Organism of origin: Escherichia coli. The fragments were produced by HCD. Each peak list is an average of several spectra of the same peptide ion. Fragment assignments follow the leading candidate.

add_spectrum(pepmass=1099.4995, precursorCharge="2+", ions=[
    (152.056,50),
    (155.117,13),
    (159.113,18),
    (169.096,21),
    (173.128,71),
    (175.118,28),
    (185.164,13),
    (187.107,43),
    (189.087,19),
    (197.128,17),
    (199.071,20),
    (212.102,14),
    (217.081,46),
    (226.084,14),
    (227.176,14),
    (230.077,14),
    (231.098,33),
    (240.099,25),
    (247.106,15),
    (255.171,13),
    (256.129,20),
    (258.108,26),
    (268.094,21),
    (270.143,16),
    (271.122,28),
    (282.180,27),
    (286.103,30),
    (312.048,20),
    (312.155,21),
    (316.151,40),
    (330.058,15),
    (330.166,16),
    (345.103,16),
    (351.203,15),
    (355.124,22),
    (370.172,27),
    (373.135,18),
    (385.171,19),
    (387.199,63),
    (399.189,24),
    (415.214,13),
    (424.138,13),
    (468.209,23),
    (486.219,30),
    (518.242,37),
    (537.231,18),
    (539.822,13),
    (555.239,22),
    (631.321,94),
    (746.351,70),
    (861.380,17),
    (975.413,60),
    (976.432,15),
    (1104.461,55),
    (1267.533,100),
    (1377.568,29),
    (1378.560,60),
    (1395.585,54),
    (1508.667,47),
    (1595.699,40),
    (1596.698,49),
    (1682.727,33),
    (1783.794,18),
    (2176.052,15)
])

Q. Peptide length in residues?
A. 19 residues long.

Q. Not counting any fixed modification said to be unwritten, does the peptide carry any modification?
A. Modifications to report: none.

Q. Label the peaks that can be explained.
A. 231.10: y2+ +PD; 387.20: y3+ +R; 518.24: y4+ +M; 631.32: y5+ +L; 746.35: y6+ +D; 861.38: y7+ +D; 975.41: y8+ +N; 1104.46: y9+ +E; 1267.53: y10+ +Y; 1395.59: y11+ +Q; 1508.67: y12+ +L; 1595.70: y13+ +S; 1682.73: y14+ +S; 1783.79: y15+ +T; 187.11: b2+ +VS; 415.21: b4+ +ID; 370.17: y3-NH3+; 1377.57: y11-H2O+; 1378.56: y11-NH3+; 169.10: b2-H2O+; 282.18: b3-H2O+; 159.11: a2+; 189.09: internal TS; 199.07: internal DT-H2O; 217.08: internal DT; 230.08: internal ND; 312.16: internal IDT-H2O; 316.15: internal SID; 330.17: internal IDT; 345.10: internal NDD; 976.43: y8+ M+1; 1596.70: y13+ M+1

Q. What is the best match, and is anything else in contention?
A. VSIDTSSLQYENDDLMRPD
Confidence: 0.99

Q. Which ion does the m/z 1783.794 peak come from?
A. At m/z 1783.794: y15+, corresponding to the last 15 residues (TSSLQYENDDLMRPD), charge 1+.

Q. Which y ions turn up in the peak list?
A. y2, y3, y4, y5, y6, y7, y8, y9, y10, y11, y12, y13, y14 and y15.